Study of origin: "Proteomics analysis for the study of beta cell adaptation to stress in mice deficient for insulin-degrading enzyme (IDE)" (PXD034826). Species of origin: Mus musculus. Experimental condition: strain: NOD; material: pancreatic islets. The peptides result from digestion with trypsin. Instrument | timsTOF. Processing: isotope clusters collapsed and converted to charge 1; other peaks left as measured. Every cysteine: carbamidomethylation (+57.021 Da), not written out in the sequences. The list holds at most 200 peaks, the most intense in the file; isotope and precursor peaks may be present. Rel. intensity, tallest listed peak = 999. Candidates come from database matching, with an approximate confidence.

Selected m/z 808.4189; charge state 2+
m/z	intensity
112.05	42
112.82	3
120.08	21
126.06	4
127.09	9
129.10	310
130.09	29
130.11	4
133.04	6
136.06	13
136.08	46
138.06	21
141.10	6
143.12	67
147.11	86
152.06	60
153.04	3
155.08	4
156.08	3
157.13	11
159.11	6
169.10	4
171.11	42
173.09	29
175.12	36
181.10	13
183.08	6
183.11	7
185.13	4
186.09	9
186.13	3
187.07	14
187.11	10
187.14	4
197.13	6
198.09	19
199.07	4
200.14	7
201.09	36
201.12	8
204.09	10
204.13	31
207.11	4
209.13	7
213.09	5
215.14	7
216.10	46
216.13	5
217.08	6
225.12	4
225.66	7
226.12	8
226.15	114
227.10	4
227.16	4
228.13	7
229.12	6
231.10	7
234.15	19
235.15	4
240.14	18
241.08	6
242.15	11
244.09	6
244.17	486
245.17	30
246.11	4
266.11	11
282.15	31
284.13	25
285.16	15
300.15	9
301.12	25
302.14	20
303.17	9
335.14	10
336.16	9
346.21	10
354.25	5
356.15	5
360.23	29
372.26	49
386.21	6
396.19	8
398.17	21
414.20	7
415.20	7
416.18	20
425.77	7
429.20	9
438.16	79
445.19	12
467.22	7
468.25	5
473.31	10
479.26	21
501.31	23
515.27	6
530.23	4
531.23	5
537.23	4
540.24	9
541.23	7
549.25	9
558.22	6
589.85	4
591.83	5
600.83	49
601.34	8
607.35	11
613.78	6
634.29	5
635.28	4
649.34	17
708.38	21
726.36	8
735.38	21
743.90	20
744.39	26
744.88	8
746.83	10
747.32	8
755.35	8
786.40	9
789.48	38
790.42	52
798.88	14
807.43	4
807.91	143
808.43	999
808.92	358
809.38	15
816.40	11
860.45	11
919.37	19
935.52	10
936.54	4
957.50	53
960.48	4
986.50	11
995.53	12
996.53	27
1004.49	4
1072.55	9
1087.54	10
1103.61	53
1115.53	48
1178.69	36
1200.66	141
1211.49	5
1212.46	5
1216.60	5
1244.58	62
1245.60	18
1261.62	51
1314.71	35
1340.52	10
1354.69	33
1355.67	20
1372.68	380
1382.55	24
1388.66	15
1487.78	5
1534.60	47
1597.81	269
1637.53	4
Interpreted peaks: y1 = 147.11, y2 = 244.17, y3 = 372.26, y4 = 501.31, y9 = 1103.61, y10 = 1200.66, y10²⁺ = 600.83, y11 = 1314.71, y12²⁺ = 708.38, y13²⁺ = 743.90, b2 = 201.09, b3 = 302.14, b4 = 416.18, b10 = 1115.53, b11 = 1244.58, b12 = 1372.68, b13²⁺ = 735.38, y1-H2O = 129.10, y1-NH3 = 130.09, y2-H2O = 226.15, y3-H2O = 354.25, y10-H2O²⁺ = 591.83, y11-NH3²⁺ = 649.34, b2-H2O = 183.08, b3-H2O = 284.13, b4-H2O = 398.17, b13-H2O²⁺ = 726.36, a2 = 173.09, a10 = 1087.54, internal TN-H2O = 198.09, internal TN = 216.10, internal IQ = 242.15, internal QE(na)EK = 537.23, y1-H2O 13C = 130.11, y2-H2O 13C = 227.16, y2 13C = 245.17
Assignment: EATNPPIIQEEKPK, carrying a sodium ion in place of a proton (+21.982 Da) at an undetermined site
Chance of being right: 0.90
Taxon: Mus musculus
Measured neutral mass: 1614.823 Da